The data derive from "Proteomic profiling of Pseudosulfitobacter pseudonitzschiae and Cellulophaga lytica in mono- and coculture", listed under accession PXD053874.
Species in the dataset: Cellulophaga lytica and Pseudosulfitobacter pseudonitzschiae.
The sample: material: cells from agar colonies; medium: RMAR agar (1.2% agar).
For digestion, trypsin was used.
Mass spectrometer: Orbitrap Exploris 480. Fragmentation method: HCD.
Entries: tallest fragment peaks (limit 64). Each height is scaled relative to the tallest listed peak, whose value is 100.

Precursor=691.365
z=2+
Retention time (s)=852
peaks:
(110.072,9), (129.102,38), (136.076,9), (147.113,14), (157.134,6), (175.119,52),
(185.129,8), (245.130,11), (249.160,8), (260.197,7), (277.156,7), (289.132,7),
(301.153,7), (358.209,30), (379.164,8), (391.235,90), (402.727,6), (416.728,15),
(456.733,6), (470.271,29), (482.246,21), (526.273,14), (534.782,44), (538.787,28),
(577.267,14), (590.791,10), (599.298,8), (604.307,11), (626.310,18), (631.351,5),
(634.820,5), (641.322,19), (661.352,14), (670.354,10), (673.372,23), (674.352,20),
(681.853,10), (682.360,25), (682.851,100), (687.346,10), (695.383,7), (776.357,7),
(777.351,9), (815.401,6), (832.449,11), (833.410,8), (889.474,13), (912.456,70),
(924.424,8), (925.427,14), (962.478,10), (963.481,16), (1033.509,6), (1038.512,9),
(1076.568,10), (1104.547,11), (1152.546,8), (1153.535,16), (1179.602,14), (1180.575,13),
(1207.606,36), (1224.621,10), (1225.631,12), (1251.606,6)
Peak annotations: precursor-17(2+) at 682.85; y7 at 912.46; y1 at 175.12; y8(2+) at 534.78; b10 at 1207.61; b4 at 470.27; b9(2+) at 538.79; precursor-18(2+) at 682.36; b8(2+) at 482.25; y10-17(2+) at 626.31; b8 at 963.48; b7(2+) at 416.73; y8-17(2+) at 526.27; y9-17 at 1180.58; b10(2+) at 604.31; b7 at 832.45; internal-ML at 245.13; y5 at 687.35; b9 at 1076.57; y9-17(2+) at 590.79; imm(H) at 110.07; b2 at 185.13; y9(2+) at 599.30; b6 at 695.38; y2-17 at 289.13; y6 at 815.40; y7(2+) at 456.73; y10-17 at 1251.61; a2 at 157.13; y10(2+) at 634.82
Likeliest peptide: IAERPQHMLMR
Conf.: confident, 99%
Alternatives: none found
Protein's organism: Cellulophaga lytica